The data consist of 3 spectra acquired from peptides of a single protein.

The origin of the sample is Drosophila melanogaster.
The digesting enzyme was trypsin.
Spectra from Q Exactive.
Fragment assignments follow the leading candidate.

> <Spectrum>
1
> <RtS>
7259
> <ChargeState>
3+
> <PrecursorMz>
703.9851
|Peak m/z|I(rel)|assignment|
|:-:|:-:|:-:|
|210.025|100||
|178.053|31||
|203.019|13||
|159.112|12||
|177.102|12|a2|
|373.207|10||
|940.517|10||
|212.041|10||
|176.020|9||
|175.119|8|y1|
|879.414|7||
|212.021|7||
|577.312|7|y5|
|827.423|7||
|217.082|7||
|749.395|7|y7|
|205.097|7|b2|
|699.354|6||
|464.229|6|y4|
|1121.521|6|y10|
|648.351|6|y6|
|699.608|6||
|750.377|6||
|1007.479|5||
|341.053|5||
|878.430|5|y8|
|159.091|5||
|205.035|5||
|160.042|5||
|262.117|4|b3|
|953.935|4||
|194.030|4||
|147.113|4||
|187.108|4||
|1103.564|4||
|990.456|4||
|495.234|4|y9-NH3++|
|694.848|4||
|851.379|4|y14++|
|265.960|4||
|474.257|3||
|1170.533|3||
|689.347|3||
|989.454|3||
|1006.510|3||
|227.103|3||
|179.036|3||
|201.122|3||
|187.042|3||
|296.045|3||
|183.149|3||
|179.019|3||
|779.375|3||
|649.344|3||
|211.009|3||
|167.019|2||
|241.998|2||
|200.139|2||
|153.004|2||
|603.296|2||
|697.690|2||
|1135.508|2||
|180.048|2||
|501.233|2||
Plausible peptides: {"GFGFC[Carbamidomethyl]EYKDQETALSAMR": "secure"}
Apparently also in the isolation window: KLEQVDNLYQEFETPEK, charge 3, m/z 704.01; its peaks: y1 147.113, y3 373.207, y4 474.257, y5 603.296, b7 827.423, b9 1103.564, y9 1170.533

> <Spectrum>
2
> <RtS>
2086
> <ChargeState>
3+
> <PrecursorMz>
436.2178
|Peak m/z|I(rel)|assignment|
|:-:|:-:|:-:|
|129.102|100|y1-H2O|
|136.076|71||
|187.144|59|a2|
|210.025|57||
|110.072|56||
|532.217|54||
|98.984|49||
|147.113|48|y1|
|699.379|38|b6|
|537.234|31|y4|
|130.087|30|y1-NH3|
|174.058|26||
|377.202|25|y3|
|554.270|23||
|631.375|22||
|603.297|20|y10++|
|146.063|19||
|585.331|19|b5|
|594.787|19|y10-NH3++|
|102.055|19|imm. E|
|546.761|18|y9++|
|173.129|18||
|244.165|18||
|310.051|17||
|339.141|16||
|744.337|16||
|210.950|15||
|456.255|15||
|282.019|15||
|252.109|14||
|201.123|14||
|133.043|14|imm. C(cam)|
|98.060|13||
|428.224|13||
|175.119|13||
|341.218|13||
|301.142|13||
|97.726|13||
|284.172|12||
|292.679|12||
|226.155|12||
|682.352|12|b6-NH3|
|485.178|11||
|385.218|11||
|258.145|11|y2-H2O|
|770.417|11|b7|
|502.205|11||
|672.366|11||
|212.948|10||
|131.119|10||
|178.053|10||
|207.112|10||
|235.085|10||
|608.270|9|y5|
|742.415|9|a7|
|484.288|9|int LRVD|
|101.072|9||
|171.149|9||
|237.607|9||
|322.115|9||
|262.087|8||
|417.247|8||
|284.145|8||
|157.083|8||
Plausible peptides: {"TLRVDNAC[Carbamidomethyl]TEK": "secure"}

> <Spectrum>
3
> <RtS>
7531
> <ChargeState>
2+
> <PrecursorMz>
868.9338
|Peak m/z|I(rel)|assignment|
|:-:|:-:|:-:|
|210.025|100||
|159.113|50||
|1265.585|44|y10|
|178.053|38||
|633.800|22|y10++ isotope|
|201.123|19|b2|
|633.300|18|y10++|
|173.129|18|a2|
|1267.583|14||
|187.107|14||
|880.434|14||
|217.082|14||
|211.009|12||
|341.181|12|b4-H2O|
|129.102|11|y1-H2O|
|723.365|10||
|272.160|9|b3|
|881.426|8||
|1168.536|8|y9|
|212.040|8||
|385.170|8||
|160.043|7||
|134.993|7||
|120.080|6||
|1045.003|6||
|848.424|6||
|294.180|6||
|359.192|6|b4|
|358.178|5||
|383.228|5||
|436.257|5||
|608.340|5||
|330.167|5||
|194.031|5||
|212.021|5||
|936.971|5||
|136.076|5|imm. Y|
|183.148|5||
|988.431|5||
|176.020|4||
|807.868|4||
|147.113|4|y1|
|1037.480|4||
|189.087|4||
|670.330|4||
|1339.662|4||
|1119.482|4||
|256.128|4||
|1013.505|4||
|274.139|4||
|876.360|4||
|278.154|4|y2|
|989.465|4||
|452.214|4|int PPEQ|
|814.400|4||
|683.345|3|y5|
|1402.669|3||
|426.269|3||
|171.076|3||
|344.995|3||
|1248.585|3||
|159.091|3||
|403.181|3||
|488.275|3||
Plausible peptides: {"TVASLPPEQMYELMK": "secure"}

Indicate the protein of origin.
RE27227p (CstF64, Q86NL1).

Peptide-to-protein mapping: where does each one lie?
GFGFCEYKDQETALSAMR (58-75), TLRVDNACTEK (86-96), TVASLPPEQMYELMK (130-144).

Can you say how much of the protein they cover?
10% (44 of 437 residues).